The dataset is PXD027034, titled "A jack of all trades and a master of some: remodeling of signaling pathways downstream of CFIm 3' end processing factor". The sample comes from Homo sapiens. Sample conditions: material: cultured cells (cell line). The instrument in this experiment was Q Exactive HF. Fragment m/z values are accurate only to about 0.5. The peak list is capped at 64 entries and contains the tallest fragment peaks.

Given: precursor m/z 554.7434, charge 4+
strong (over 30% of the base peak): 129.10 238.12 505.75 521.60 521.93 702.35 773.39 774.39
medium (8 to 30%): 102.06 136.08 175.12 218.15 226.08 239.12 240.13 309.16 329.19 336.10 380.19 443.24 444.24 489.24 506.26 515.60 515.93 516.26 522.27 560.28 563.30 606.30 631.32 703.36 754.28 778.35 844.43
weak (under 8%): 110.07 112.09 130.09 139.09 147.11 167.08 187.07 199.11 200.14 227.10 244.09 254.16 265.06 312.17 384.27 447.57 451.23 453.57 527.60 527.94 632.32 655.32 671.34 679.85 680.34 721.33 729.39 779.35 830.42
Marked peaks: no ion series assigned
Hits: no peptide assigned
Measured neutral mass: 2214.944 Da